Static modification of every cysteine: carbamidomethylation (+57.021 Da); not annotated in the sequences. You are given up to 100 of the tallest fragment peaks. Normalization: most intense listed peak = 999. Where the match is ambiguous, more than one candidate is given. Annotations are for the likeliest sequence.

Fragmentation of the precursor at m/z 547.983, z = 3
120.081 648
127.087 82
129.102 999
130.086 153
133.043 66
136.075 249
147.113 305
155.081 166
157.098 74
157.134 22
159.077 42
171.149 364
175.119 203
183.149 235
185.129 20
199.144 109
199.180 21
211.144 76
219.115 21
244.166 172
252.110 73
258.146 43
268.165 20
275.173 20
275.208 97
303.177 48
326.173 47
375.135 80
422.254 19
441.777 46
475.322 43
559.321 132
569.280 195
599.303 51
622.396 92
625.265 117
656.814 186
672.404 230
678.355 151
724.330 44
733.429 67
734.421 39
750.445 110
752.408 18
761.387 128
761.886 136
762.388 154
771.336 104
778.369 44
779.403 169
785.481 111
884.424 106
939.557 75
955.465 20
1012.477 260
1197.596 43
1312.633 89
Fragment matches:
| m/z | ion |
|---|---|
| 147.113 | y1 |
| 275.208 | y2 |
| 475.322 | y4 |
| 622.396 | y5 |
| 750.445 | y6 |
| 199.144 | b2 |
| 678.355 | b6 |
| 779.403 | b7 |
| 129.102 | y1-H2O |
| 130.086 | y1-NH3 |
| 733.429 | y6-NH3 |
| 761.387 | b7-H2O |
| 171.149 | a2 |
| 120.081 | imm(F) |
Match: VVNHLDTIQFSIKK, 0.99
Calculated monoisotopic mass: 1640.9250 Da; Share of listed intensity explained: 46%; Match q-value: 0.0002; Observed mass: 1640.927 Da

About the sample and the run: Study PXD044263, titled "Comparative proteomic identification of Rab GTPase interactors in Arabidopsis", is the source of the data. The sample material stems from Arabidopsis thaliana. Recorded for this sample: strain: Col-0; material: roots; treatment: naphthyl acetic acid; dose: 5 µM; time: 3 days after treatment (17 days growth); medium: 0.3x Murashige and Skoog, 1% sucrose, liquid; extract: anti-GFP co-immunoprecipitation of crosslinked microsomes. Digestion enzyme: trypsin. Mass spectrometer: Q Exactive.